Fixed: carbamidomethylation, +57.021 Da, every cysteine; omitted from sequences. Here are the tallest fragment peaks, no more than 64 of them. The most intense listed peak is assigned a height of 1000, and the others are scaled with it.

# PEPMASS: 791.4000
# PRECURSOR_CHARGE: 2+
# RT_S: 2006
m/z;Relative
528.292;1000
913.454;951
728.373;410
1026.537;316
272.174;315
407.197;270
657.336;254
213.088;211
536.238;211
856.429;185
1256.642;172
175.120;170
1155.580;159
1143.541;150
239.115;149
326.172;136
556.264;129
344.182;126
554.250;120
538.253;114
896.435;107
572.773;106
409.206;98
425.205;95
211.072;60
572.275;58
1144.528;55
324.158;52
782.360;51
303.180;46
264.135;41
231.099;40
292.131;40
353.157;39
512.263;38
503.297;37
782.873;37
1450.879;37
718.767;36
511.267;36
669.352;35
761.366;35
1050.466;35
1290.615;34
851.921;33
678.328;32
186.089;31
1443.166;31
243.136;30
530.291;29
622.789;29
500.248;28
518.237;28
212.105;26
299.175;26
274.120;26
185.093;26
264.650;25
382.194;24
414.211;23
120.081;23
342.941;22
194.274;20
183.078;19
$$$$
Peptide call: PDLTELGQAEPQQR
Confidence: confident
Mods: none; Elemental formula: C66H108N20O25; Share of listed intensity explained: 64%; Species: Homo sapiens; Precursor neutral mass: 1580.785 Da; Order not fixed by the main ion series: P1-D2, P11-Q12
Matched peaks: 175.12 is y1, 303.18 is y2, 528.29 is y4, 657.34 is y5, 728.37 is y6, 856.43 is y7, 913.45 is y8, 1026.54 is y9, 1155.58 is y10, 213.09 is b2, 326.17 is b3, 556.26 is b5, 669.35 is b6, 414.21 is y3-NH3, 511.27 is y4-NH3, 896.44 is y8-NH3, 409.21 is b4-H2O, 538.25 is b5-H2O, 185.09 is a2, 186.09 is int. GQ, 231.10 is int. TE, 243.14 is int. EL, 299.18 is int. LGQ, 344.18 is int. LTE

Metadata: The sample under study is from Homo sapiens. The technique used to fragment the peptides was HCD.